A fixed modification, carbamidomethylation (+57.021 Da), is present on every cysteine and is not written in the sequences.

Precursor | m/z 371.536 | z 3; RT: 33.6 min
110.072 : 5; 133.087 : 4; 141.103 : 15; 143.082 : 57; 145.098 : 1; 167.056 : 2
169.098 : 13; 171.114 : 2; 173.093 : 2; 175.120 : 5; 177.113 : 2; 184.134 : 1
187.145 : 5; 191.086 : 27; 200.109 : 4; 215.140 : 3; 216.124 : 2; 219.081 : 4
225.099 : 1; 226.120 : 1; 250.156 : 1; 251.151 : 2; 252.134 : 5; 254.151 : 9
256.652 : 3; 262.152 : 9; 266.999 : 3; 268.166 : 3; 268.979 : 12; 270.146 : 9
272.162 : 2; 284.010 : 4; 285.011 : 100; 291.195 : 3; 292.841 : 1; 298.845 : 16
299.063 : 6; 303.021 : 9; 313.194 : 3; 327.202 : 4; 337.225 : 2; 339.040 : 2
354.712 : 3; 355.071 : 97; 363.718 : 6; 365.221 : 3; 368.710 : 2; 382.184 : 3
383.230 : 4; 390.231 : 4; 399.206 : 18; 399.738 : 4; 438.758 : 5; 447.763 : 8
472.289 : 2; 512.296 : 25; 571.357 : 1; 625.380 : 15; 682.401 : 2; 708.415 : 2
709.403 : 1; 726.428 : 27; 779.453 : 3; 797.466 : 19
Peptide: SMPATLLHSR
Match confidence: almost certain
Alternatives: none found
Chemical formula: C47H81N15O14S; Monoisotopic mass: 1111.5808 Da; Share of listed intensity explained: 35%; Cleavages seen: 8 of 9; Source protein: KN motif and ankyrin repeat domain-containing protein 4 (KANK4, Q5T7N3); Location: 164-173; Order not fixed by the main ion series: S1-M2
Assigned peaks:
110.07 → immonium H
175.12 → y1
191.09 → a2
200.11 → y3 2+
219.08 → b2
252.13 → int PAT-H2O
256.65 → y4 2+
262.15 → y2
270.15 → int PAT
298.85 → y8 3+
313.19 → y5 2+
354.71 → y6-H2O 2+
363.72 → y6 2+
382.18 → y3-NH3
383.23 → int PATL
390.23 → y7-H2O 2+
438.76 → y8-H2O 2+
447.76 → y8 2+
512.30 → y4
625.38 → y5
708.42 → y6-H2O
709.40 → y6-NH3
726.43 → y6
779.45 → y7-H2O
797.47 → y7

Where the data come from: The sample material stems from Homo sapiens. Acquired with HCD fragmentation.